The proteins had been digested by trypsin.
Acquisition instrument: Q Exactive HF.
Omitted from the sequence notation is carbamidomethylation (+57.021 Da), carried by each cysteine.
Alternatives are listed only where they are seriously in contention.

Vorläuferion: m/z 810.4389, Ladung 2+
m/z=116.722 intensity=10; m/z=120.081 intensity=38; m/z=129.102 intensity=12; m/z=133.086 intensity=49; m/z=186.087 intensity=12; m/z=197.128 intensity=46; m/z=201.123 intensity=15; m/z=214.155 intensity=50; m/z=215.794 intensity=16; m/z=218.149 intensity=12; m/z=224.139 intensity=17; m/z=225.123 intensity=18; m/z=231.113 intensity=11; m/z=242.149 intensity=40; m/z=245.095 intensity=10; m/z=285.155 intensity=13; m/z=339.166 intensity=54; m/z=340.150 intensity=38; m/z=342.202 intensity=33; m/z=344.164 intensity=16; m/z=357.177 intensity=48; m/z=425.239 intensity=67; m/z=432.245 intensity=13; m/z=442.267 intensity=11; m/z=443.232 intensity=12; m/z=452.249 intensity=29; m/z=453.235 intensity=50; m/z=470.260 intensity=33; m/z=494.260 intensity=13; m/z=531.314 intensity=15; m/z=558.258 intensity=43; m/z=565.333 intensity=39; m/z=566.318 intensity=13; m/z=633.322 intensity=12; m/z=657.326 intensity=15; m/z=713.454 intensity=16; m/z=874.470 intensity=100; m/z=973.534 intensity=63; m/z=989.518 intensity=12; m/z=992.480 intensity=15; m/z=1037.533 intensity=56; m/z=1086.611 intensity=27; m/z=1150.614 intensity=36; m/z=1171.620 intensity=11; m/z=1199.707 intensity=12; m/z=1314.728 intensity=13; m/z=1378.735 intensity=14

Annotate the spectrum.
ion	m/z
y1-H2O	129.102
y2-NH3	201.123
a2	214.155
y2	218.149
b2-H2O	224.139
b2-NH3	225.123
b2	242.149
PM[+15.9949] internal	245.095
b3-H2O	339.166
b3-NH3	340.150
LDI internal	342.202
PM[+15.9949]V internal	344.164
b3	357.177
y4	432.245
a4	442.267
PM[+15.9949]VV internal	443.232
b4-H2O	452.249
b4-NH3	453.235
b4	470.260
y5	531.314
PM[+15.9949]VVD internal	558.258
b5-H2O	565.333
b5-NH3	566.318
PM[+15.9949]VVDV internal	657.326
y8	874.470
y9-CH4SO	973.534
y9	1037.533
y10-CH4SO	1086.611
y10	1150.614
y11-CH4SO	1199.707
y12-CH4SO	1314.728
y12	1378.735

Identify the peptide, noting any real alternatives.
QLDILYPM[+15.9949]VVDVAK
Confidence: high, 99%

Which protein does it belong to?
Uncharacterized protein (AWC38_SpisGene3395, A0A2B4STM0), residues 407 to 420.